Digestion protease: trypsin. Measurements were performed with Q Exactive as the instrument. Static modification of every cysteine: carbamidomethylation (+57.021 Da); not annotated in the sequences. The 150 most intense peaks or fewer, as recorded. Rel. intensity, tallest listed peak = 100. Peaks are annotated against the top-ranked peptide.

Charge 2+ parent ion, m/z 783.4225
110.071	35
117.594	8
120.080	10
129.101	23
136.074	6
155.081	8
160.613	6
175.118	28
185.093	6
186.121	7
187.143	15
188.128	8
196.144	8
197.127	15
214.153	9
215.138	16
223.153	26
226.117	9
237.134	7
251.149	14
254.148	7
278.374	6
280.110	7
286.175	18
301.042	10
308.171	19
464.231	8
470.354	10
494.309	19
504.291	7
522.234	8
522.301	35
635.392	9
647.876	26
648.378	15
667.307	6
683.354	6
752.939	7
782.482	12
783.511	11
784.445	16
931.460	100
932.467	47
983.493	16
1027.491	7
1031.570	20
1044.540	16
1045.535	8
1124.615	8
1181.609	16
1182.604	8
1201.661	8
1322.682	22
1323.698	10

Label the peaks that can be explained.
175.118 is y1 | 464.231 is y4 | 931.460 is y9 | 1044.540 is y10 | 1181.609 is y11 | 215.138 is b2 | 286.175 is b3 | 522.301 is b5 | 635.392 is b6 | 197.127 is b2-18 | 504.291 is b5-18 | 187.143 is a2 | 494.309 is a5 | 223.153 is internal-HI-28 | 226.117 is internal-PAG | 237.134 is internal-VH | 251.149 is internal-HI | 308.171 is internal-AVH | 110.071 is imm. H | 932.467 is y9 isotope | 1045.535 is y10 isotope | 1182.604 is y11 isotope

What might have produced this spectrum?
TIAVHIPAGIETGMR
Confidence: secure, 99%
Alternatives: none close

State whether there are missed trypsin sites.
None were missed.